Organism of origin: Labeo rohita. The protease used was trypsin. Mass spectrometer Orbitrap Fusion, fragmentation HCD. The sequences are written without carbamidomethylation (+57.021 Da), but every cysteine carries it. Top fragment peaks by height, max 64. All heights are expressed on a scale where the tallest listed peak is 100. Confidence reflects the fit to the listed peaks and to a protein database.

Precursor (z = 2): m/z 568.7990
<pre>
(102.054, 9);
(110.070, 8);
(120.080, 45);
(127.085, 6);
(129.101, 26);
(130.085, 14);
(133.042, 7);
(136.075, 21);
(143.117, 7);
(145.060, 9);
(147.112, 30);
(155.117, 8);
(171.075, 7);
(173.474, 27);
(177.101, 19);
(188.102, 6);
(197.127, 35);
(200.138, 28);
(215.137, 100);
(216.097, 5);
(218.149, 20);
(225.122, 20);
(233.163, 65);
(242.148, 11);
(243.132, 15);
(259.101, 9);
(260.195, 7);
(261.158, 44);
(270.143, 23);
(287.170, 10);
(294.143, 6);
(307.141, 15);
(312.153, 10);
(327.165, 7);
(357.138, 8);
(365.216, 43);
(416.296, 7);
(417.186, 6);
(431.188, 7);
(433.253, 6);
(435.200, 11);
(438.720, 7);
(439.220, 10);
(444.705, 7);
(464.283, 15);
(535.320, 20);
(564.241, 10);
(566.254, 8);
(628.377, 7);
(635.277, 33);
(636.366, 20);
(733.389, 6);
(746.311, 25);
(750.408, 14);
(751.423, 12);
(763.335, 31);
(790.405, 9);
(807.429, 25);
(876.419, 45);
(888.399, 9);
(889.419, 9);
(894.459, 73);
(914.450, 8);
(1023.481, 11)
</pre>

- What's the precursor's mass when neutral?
  By the relation M = (m/z − 1.00728) × 2, M is 1135.583 Da.

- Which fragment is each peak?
    147.11 y1 +K
  218.15 y2 +A
  365.22 y3 +F
  464.28 y4 +V
  535.32 y5 +A
  636.37 y6 +T
  750.41 y7 +N
  807.43 y8 +G
  894.46 y9 +S
  243.13 b2 +EL
  129.10 y1-H2O
  130.09 y1-NH3
  200.14 y2-H2O
  790.41 y8-NH3
  439.22 y9-NH3^2
  225.12 b2-H2O
  312.15 b3-H2O
  102.05 a1
  215.14 a2
  145.06 internal SG
  188.10 internal NT-CO
  216.10 internal NT
  259.10 internal SGN
  120.08 imm F

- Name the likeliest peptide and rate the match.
  ELSGNTAVFAK
P(correct): 99%
Also possible: n/a

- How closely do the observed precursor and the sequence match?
  Against the calculated m/z of 568.8009, the error is -3.4 ppm.

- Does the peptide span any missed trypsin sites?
  There are none.